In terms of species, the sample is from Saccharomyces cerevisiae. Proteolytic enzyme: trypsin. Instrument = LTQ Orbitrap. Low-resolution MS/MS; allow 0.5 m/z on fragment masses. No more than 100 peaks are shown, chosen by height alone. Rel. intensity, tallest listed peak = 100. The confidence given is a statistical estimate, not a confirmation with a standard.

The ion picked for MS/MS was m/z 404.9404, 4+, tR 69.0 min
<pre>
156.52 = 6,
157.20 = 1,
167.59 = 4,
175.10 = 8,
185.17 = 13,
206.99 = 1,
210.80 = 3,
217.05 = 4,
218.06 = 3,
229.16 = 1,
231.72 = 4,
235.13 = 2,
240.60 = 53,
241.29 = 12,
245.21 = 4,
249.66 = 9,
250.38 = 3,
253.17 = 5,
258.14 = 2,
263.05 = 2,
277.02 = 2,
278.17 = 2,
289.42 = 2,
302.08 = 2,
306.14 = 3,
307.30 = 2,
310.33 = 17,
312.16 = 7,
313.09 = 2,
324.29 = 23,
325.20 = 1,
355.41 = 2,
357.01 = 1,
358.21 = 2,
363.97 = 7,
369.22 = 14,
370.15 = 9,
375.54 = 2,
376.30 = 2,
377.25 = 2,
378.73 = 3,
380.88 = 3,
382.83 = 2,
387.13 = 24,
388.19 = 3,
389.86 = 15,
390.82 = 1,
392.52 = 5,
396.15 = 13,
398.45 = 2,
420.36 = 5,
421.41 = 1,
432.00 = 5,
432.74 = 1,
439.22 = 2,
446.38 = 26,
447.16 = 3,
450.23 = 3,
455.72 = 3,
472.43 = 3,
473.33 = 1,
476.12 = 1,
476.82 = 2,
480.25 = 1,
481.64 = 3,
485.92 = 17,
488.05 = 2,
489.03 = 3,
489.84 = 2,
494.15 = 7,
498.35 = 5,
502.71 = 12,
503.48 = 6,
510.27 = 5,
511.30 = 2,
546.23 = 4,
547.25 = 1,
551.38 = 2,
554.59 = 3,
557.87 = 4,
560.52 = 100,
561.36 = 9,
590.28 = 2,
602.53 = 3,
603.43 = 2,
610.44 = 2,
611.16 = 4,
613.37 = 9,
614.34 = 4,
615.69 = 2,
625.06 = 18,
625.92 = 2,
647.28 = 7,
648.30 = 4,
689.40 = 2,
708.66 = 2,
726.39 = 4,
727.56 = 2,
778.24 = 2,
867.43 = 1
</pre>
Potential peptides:
* HDWAHMIIDEGHR [99%]
Calculated monoisotopic mass: 1615.7314 Da
Mass error: +0.7 ppm
Explained intensity: 49%
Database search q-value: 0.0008
Source protein: Nuclear protein STH1/NPS1 (STH1, P32597)
Measured neutral mass: 1615.732 Da
Residues whose order the peaks leave open: H1-D2, W3-A4
Fragment ions:
175.10 → y(1)
185.17 → y(3)^2+
235.13 → b(2)-H2O
249.66 → y(4)^2+
253.17 → b(2)
312.16 → y(2)
324.29 → b(5)^2+ or y(8)^3+
369.22 → y(3)
389.86 → b(6)^2+
420.36 → y(7)^2+
446.38 → b(7)^2+
485.92 → y(8)^2+
502.71 → b(8)^2+
510.27 → b(4)
560.52 → b(9)^2+
613.37 → y(5)
614.34 → y(5) isotope
625.06 → b(10)^2+
647.28 → b(5)
648.30 → b(5) isotope
726.39 → y(6)
727.56 → y(6) isotope
778.24 → b(6)